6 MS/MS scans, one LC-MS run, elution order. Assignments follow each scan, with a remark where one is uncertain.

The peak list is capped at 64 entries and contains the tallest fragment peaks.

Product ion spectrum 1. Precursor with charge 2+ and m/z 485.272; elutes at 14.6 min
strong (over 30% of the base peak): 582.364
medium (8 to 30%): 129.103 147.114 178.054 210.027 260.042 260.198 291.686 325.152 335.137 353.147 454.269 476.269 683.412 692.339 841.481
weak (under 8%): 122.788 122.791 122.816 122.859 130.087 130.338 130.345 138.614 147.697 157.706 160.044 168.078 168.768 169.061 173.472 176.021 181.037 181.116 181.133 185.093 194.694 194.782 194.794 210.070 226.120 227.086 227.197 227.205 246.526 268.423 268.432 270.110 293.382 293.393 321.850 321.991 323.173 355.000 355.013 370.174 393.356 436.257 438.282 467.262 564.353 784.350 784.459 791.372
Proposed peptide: QGTTPPQLK
Reliability: 0.99
Close rivals: none
Formula: C42H72N12O14; Calculated mass: 968.5291 Da; Peptide ends: one end was not made by the enzyme
Ions assigned:
147.11,y1 +K
260.20,y2 +L
582.36,y5 +PPQ
291.69,y5^2+
683.41,y6 +T
784.46,y7 +T
841.48,y8 +G
129.10,y1-H2O
130.09,y1-NH3
168.08,b2-H2O
169.06,b2-NH3
270.11,b3-NH3
370.17,b4-H2O
692.34,b7-H2O
476.27,precursor-H2O^2+
323.17,int PPQ
436.26,int PPQL

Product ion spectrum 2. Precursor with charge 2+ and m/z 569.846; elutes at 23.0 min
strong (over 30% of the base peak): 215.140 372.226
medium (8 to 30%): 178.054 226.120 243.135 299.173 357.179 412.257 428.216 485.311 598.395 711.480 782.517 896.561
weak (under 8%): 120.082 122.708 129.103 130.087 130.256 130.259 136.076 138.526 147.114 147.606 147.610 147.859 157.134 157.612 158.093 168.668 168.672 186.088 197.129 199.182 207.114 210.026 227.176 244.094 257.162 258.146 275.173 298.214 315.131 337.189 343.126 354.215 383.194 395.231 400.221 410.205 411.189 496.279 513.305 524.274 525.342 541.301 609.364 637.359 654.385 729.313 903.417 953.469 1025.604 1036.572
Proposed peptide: LENALLIPQK
Reliability: 0.99
Close rivals: none
Formula: C52H91N13O15; Calculated mass: 1137.6758 Da; Peptide ends: one end was not made by the enzyme
Ions assigned:
147.11,y1 +K
275.17,y2 +Q
372.23,y3 +P
485.31,y4 +I
598.40,y5 +L
711.48,y6 +L
782.52,y7 +A
896.56,y8 +N
1025.60,y9 +E
513.31,y9^2+
243.14,b2 +LE
357.18,b3 +N
428.22,b4 +A
541.30,b5 +L
654.39,b6 +L
129.10,y1-H2O
130.09,y1-NH3
257.16,y2-H2O
258.15,y2-NH3
354.22,y3-H2O
410.21,b4-H2O
411.19,b4-NH3
524.27,b5-NH3
637.36,b6-NH3
215.14,a2
400.22,a4
158.09,int NA-CO
186.09,int NA
199.18,int LL-CO
226.12,int PQ
227.18,int LL
244.09,int EN
298.21,int ALL
299.17,int NAL
315.13,int ENA
412.26,int NALL

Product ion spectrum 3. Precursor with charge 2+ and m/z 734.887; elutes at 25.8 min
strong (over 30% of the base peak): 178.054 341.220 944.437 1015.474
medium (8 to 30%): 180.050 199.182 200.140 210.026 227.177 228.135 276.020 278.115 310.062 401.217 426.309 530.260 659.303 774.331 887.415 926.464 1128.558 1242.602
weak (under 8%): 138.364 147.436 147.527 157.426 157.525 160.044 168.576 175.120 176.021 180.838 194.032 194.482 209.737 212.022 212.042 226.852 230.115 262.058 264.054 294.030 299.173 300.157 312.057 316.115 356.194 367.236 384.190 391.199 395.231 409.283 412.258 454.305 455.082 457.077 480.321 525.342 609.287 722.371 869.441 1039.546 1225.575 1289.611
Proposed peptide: LLNIAGIDEEPER
Reliability: 0.99
Close rivals: none
Formula: C63H105N17O23; Calculated mass: 1467.7569 Da; Peptide ends: one end was not made by the enzyme
Ions assigned:
175.12,y1 +R
401.22,y3 +PE
530.26,y4 +E
659.30,y5 +E
774.33,y6 +D
887.42,y7 +I
944.44,y8 +G
1015.47,y9 +A
1128.56,y10 +I
1242.60,y11 +N
227.18,b2 +LL
341.22,b3 +N
454.31,b4 +I
525.34,b5 +A
384.19,y3-NH3
1225.58,y11-NH3
199.18,a2
426.31,a4
200.14,int LN-CO
228.14,int LN
299.17,int NIA
356.19,int NIAG
412.26,int LNIA

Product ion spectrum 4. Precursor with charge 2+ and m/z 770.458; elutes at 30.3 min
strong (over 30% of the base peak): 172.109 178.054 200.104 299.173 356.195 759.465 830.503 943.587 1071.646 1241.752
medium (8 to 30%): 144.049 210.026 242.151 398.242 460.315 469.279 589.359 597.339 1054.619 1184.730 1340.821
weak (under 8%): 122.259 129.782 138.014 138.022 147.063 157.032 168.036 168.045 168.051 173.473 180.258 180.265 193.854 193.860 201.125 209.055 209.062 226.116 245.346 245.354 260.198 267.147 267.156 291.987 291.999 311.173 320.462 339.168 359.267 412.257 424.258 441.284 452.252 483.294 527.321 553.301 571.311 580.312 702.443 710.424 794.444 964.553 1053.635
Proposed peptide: (+57.02)-AAVGIQIAGLETVIK
Reliability: 0.65
Close rivals: none
Ions assigned:
260.20,y2 +IK
359.27,y3 +V
460.32,y4 +T
589.36,y5 +E
702.44,y6 +L
759.47,y7 +G
830.50,y8 +A
943.59,y9 +I
1071.65,y10 +Q
1184.73,y11 +I
1241.75,y12 +G
1340.82,y13 +V
200.10,b2 +(+57.02)-AA
299.17,b3 +V
356.20,b4 +G
469.28,b5 +I
597.34,b6 +Q
710.42,b7 +I
1053.64,y10-H2O
1054.62,y10-NH3
527.32,y10-H2O^2+
580.31,b6-NH3
172.11,a2
441.28,a5
201.13,int TV
242.15,int IQ
398.24,int VGIQ
412.26,int GIQI

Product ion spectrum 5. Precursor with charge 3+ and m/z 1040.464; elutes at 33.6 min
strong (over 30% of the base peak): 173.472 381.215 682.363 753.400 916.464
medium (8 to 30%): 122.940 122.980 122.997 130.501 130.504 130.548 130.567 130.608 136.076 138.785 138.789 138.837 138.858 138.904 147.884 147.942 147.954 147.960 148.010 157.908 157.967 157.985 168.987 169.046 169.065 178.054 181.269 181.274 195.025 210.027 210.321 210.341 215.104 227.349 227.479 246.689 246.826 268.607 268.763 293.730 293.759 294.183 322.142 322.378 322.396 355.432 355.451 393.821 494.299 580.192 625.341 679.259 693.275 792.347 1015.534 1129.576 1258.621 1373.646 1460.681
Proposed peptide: VDEDGYLSYAVDGSGNSDENVYAGM(+15.99)LSFK selected as M+1
Reliability: 0.55
Close rivals: none
Ions assigned:
294.18,y2 +FK
381.22,y3 +S
494.30,y4 +L
215.10,b2 +VD
679.26,b6
792.35,b7 +L
136.08,imm(Y)

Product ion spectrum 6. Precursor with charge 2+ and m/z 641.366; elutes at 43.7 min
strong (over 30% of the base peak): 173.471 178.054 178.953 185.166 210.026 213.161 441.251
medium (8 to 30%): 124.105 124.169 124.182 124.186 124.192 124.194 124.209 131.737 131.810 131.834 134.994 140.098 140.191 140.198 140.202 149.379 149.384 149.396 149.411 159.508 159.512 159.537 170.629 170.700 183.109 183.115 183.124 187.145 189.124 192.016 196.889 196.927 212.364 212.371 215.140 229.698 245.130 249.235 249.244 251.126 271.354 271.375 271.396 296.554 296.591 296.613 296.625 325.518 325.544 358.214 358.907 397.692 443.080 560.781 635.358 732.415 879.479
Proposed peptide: IVAFGFPFLTLG
Reliability: 0.65
Close rivals: none
Ions assigned:
189.12,y2 +LG
213.16,b2 +IV
635.36,b6
732.42,b7 +P
879.48,b8 +F
185.17,a2

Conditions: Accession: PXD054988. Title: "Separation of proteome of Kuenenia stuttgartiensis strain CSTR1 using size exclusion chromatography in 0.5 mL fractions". Organism(s): Candidatus Kuenenia stuttgartensis. Digestion enzyme: trypsin. MS instrument: Orbitrap Fusion | fragmentation: HCD.